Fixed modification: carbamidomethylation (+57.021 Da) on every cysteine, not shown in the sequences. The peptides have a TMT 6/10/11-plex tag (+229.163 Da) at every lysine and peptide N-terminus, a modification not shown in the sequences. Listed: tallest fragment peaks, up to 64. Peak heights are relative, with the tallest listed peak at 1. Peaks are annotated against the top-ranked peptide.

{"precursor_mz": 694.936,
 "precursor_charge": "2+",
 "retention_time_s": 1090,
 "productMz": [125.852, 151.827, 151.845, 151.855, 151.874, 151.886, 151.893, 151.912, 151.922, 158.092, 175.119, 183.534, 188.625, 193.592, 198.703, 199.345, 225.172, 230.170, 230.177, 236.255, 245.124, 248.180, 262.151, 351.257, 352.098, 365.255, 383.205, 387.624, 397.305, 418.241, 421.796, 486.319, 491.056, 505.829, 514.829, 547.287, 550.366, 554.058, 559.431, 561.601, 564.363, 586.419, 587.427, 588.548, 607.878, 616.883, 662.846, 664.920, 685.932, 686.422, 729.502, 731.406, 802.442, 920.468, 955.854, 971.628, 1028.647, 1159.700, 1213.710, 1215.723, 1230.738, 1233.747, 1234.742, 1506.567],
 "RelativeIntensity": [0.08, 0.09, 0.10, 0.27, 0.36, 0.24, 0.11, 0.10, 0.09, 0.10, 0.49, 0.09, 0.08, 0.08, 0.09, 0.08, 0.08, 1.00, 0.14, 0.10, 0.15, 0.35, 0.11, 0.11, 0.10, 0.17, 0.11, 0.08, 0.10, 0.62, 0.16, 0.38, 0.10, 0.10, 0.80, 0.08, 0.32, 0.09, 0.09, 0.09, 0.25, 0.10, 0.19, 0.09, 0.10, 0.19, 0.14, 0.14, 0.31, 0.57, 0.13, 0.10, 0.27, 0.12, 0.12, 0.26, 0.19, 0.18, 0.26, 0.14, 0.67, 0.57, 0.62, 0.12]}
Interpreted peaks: 175.119 (y1), 262.151 (y2), 418.241 (y4), 547.287 (y5), 731.406 (y7), 802.442 (y8), 587.427 (b1), 729.502 (b3), 421.796 (b4²⁺), 971.628 (b5), 486.319 (b5²⁺), 1028.647 (b6), 514.829 (b6²⁺), 564.363 (b7²⁺), 607.878 (b8²⁺), 158.092 (y1-NH3), 245.124 (y2-NH3), 559.431 (a1), 685.932 (precursor-H2O²⁺), 686.422 (precursor-NH3²⁺), 230.170 (tag ion)
Suggested sequence: KAALEGVSR
Reliability: firm, 99%
Modified residues: only the fixed ones
Calculated monoisotopic mass: 1387.8553 Da
Bond coverage: 8 of 8
From protein: E3 ubiquitin-protein ligase TRIM32 (Trim32, Q66H79)
Position in protein: 168-176
Species: Rattus norvegicus
Neutral mass: 1387.857 Da
Residues whose order the peaks leave open: none

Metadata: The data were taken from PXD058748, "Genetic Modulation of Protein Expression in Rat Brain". The sample was taken from Rattus norvegicus. Cleavage enzyme: trypsin. Acquired on Orbitrap Fusion with HCD.